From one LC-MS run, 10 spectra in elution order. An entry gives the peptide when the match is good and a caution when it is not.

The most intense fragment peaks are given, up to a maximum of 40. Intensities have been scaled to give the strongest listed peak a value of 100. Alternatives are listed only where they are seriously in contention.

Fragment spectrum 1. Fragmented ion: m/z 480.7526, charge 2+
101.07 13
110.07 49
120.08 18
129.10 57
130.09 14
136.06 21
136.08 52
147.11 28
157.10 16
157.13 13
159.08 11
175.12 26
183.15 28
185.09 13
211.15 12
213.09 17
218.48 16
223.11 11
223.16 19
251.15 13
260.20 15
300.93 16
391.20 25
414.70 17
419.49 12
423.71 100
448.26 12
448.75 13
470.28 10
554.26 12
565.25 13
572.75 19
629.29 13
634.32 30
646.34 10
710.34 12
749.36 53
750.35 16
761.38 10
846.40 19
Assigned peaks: 147.11 [y1 +K], 260.20 [y2 +L], 710.34 [y6], 251.15 [b2 +HI], 130.09 [y1-NH3], 646.34 [y6-CH4SO], 223.16 [a2], 448.75 [p-CH4SO 2+], 110.07 [imm. H]
Leading candidate: HITM(+15.99)SDLK [probable]
Intensity explained: 20% | Bond coverage: 3 of 7 | Source protein: Phenylalanine--tRNA ligase alpha subunit (pheS, A0A1D2K9T7) | Observed mass: 959.491 Da

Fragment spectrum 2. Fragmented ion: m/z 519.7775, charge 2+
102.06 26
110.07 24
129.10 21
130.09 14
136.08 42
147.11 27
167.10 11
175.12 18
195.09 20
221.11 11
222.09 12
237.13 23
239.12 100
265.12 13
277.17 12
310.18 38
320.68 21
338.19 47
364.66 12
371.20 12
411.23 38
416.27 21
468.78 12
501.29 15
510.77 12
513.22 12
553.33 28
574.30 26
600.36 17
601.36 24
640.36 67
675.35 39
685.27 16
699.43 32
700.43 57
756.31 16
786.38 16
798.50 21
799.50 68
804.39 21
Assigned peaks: 175.12 [y1 +R], 416.27 [y3 +QL], 553.33 [y4 +H], 277.17 [y4 2+], 640.36 [y5 +S], 320.68 [y5 2+], 510.77 [p-H2O 2+], 110.07 [imm. H]
Leading candidate: (-17.03)-QSTVSHQLR [confident]
Intensity explained: 19% | Bond coverage: 4 of 8 | Source protein: ArsR family transcriptional regulator (czrA, A0A1D2KJS5) | Observed mass: 1037.540 Da
Probably mixed in: VM(+15.99)HENGAETYTYK [z=3] - 147.11 [y1], 310.18 [y2], 411.23 [y3], 513.22 [b4], 574.30 [y4], 675.35 [y5], 804.39 [y6]

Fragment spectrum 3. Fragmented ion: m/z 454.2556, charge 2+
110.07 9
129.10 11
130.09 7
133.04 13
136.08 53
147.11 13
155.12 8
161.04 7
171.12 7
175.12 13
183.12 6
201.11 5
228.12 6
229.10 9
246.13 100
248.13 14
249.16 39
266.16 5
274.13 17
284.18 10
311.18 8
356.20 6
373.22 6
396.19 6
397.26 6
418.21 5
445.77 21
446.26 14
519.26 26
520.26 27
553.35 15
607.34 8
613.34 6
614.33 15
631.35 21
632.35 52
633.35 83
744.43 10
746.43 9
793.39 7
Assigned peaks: 147.11 [y1 +K], 631.35 [y5], 744.43 [y6 +I], 519.26 [b4], 632.35 [b5 +I], 129.10 [y1-H2O], 130.09 [y1-NH3], 613.34 [y5-H2O], 249.16 [a2], 356.20 [IQN internal], 136.08 [imm. Y]
Leading candidate: YIQNIEK [probable] / YLQNLEK [unlikely]
Intensity explained: 35% | Bond coverage: 5 of 6 | Observed mass: 906.497 Da

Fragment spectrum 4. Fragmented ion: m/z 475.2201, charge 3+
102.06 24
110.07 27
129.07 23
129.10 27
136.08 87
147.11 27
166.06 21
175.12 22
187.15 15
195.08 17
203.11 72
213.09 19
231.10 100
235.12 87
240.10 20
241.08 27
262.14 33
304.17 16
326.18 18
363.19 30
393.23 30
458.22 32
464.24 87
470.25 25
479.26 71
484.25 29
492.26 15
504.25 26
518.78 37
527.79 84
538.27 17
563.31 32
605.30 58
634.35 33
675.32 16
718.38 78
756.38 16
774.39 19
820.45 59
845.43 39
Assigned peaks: 175.12 [y1 +R], 538.27 [y4 +SFE], 675.32 [y5 +H], 240.10 [b2-H2O], 241.08 [b2-NH3], 102.06 [a1], 110.07 [imm. H]
Leading candidate: EQAESFGHSFER [probable]
Intensity explained: 10% | Bond coverage: 3 of 11 | Source protein: Endoribonuclease YbeY (rnrY, A0A1D2KAJ2) | Observed mass: 1422.638 Da

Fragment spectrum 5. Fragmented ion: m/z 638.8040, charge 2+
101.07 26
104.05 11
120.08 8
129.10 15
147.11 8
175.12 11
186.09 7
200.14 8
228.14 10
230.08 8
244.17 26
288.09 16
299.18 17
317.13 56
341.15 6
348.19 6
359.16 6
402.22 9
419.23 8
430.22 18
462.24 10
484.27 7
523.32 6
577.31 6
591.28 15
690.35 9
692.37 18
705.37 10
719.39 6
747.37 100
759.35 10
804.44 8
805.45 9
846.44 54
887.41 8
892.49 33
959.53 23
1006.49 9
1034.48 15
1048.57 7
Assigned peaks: 147.11 [y1 +K], 577.31 [y5], 705.37 [y6 +Q], 804.44 [y7 +V], 230.08 [b2 +DN], 129.10 [y1-H2O], 101.07 [imm. Q], 104.05 [imm. M]
Leading candidate: DNDQVQMDALK [probable]
Intensity explained: 14% | Bond coverage: 5 of 10 | Observed mass: 1275.593 Da
Probably mixed in: MGQLVGVEASER [z=2] - 175.12 [y1], 317.13 [b3], 430.22 [b4], 462.24 [y4], 591.28 [y5], 690.35 [y6], 747.37 [y7], 846.44 [y8], 959.53 [y9]

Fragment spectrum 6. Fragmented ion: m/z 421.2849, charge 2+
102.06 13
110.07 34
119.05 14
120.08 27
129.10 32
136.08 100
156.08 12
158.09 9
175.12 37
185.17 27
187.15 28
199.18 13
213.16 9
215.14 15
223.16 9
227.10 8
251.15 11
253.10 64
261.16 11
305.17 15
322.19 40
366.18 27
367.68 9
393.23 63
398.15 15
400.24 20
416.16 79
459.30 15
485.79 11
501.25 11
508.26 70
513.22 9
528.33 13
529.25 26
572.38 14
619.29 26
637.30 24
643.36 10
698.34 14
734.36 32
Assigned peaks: 261.16 [y2 +NK], 459.30 [y4 +VV], 572.38 [y5 +I], 129.10 [a2]
Leading candidate: GVIIVVNK [probable]
Intensity explained: 7% | Bond coverage: 3 of 7 | Observed mass: 840.555 Da

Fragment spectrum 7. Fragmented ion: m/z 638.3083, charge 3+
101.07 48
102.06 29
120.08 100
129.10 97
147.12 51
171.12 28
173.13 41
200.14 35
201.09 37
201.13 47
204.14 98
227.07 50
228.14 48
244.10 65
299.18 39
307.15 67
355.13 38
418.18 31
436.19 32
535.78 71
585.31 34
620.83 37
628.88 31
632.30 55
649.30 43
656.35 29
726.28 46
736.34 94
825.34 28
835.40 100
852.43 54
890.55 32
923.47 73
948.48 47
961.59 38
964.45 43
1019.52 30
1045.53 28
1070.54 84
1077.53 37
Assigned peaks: 147.12 [y1 +K], 204.14 [y2 +G], 852.43 [y7], 923.47 [y8 +A], 1070.54 [y9 +F], 535.78 [y9 2+], 585.31 [y10 2+ +V], 620.83 [y11 2+ +A], 656.35 [y12 2+ +A], 835.40 [y15 2+ +QDD], 244.10 [b2 +QD], 129.10 [y1-H2O], 227.07 [b2-NH3], 355.13 [b3-NH3], 726.28 [b7-H2O], 825.34 [b8-H2O], 101.07 [a1], 632.30 [p-H2O 3+], 171.12 [AV internal], 120.08 [imm. F]
Leading candidate: QDQDDAAVFAYDRVDGK [probable]
Intensity explained: 59% | Bond coverage: 9 of 16 | Source protein: Alpha,alpha-phosphotrehalase (treC, A0A1D2LT62) | Observed mass: 1911.903 Da
Probably mixed in: ISDFKDEIEVSNVEC(+57.02)K [z=3] - 201.13 [b2], 307.15 [y2], 436.19 [y3], 649.30 [y5], 736.34 [y6], 948.48 [b8], 964.45 [y8], 1077.53 [b9]

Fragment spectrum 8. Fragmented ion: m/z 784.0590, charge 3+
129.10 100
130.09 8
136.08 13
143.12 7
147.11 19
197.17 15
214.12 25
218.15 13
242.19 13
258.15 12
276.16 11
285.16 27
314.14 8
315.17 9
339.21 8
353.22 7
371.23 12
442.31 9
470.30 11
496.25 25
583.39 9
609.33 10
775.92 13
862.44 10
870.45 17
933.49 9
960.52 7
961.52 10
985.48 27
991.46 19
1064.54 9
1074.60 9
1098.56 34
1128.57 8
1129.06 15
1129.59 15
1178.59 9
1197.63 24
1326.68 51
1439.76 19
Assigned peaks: 147.11 [y1 +K], 862.44 [y7], 933.49 [y8 +A], 991.46 [b8], 130.09 [y1-NH3], 258.15 [y2-NH3], 371.23 [y3-NH3], 470.30 [y4-NH3]
Leading candidate: RFDSIQEDPTDIAMEDVLQK [possible]
Observed mass: 2349.155 Da

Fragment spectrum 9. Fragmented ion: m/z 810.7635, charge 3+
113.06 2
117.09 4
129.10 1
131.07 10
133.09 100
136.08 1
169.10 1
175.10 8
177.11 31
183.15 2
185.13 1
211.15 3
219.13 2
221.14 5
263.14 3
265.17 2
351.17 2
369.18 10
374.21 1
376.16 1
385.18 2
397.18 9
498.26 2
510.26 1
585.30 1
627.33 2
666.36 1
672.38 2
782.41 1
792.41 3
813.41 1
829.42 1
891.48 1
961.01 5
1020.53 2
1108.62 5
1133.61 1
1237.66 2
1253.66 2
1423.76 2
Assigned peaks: 1108.62 [y10], 1237.66 [y11 +E], 1423.76 [y13 +SV], 961.01 [y18 2+], 397.18 [b4], 510.26 [b5 +L], 129.10 [y1-H2O], 369.18 [a4]
Leading candidate: (-17.03)-QDGLLPASELSVEPVEDAHTLVK [possible]
Observed mass: 2429.269 Da
Probably mixed in: DYPLIEVGTMTLNR [z=2] - 376.16 [b3], 792.41 [y7], 891.48 [y8], 1020.53 [y9], 1133.61 [y10]

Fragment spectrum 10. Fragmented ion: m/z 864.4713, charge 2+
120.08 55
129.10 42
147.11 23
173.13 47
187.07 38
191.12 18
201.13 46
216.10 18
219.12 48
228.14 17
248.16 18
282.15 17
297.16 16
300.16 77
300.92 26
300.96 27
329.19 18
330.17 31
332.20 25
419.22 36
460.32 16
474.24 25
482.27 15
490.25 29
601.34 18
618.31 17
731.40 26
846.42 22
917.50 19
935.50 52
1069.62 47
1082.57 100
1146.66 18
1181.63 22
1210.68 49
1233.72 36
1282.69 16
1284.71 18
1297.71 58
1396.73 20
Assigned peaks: 147.11 [y1 +K], 248.16 [y2 +T], 460.32 [y4 +LV], 935.50 [y9], 1082.57 [y10 +F], 1181.63 [y11 +V], 1282.69 [y12 +T], 1396.73 [y13 +N], 219.12 [b2 +FA], 332.20 [b3 +I], 129.10 [y1-H2O], 917.50 [y9-H2O], 191.12 [a2], 329.19 [INT internal], 120.08 [imm. F]
Leading candidate: FAINTVFGESAMLVTK [confident]
Intensity explained: 39% | Bond coverage: 9 of 15 | Observed mass: 1726.928 Da

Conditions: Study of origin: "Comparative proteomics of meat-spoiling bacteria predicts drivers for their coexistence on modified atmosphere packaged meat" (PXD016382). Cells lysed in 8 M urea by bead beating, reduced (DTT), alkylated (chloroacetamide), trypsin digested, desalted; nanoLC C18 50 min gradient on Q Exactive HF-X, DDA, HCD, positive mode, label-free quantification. Sample conditions: material: bacterial cells; medium: meat simulation medium; time: exponential growth phase. Cleaved with trypsin. Instrument: Q Exactive HF-X; fragmentation: HCD.